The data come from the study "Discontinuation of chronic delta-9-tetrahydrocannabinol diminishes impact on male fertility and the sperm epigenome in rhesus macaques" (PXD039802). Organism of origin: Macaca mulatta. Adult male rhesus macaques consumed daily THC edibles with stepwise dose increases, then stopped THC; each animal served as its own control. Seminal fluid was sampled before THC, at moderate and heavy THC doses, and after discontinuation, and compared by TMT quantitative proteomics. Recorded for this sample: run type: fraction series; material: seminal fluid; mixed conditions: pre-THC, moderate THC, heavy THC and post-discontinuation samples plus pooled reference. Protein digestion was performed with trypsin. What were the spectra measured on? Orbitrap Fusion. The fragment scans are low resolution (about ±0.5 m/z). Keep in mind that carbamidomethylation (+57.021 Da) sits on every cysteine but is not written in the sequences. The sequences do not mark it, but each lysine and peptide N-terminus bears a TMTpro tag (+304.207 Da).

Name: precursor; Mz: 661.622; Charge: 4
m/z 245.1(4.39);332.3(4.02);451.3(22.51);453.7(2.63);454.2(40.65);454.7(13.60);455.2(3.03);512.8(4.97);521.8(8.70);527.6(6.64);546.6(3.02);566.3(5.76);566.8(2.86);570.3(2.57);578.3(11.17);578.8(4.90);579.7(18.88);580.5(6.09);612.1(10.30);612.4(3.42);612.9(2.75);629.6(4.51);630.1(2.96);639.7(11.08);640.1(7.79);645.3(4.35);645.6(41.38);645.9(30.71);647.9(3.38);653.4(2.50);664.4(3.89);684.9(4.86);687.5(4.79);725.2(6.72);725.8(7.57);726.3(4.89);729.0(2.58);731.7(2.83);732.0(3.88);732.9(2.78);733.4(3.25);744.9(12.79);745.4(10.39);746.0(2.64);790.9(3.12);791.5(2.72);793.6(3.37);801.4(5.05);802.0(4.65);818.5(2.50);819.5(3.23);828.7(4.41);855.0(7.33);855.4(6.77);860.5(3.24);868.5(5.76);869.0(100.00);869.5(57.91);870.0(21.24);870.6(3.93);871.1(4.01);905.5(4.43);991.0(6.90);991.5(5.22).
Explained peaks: 451.3 y1, 566.3 y2, 454.2 y5^2, 744.9 y11^2, 687.5 b4, 818.5 b5, 905.5 b6, 578.3 b8^2, 733.4 b11^2, 869.0 b14^2, 579.7 b14^3, 612.1 b15^3, 521.8 b7^2 or b12-H2O^3
Peptide candidates:
1. AVVLMSHLGRPDGVPM(ox)PDK - 0.99
Formula: C104[13C]14H197N27[15N]4O32S2 | Calculated mass: 2642.4533 Da | Backbone bonds with an ion: 9 of 18 | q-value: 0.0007